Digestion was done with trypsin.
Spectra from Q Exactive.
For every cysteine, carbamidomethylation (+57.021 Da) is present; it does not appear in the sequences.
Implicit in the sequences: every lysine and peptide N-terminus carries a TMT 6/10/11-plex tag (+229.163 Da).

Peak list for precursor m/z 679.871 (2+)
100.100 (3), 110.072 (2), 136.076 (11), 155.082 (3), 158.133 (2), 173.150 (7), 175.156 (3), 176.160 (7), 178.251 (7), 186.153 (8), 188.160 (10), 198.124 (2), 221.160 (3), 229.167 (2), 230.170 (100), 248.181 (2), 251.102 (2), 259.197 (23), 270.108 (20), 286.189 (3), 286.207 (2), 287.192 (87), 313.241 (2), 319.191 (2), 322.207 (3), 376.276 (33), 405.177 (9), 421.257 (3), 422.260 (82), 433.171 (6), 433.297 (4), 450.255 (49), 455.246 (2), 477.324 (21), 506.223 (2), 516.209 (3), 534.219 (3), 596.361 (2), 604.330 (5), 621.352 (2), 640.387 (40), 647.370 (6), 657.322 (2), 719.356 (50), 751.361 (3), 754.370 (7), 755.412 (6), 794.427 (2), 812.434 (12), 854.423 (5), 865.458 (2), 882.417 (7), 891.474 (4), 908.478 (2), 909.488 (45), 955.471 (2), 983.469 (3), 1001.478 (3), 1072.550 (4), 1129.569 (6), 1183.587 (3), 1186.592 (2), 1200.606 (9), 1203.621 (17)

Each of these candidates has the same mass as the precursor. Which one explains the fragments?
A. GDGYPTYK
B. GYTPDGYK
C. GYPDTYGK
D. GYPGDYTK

GYPGDYTK, labeled D. Per candidate, the matched b and y ions number 6 for A, 8 for B, 10 for C and 14 for D.

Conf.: almost certain, 99%
Peak assignments:
230.170,intact tag
287.192,b1
422.260,a2
719.356,b5
450.255,b2
909.488,y6
640.387,y3
376.276,y1
259.197,a1
477.324,y2
270.108,internal-PGD
812.434,y5
136.076,imm. Y
882.417,b6
433.171,internal-YPGD
755.412,y4
854.423,a6
604.330,b4
1072.550,y7
891.474,y6-H2O
534.219,internal-PGDYT
155.082,internal-PG
983.469,b7
955.471,a7
794.427,y5-H2O
455.246,y6++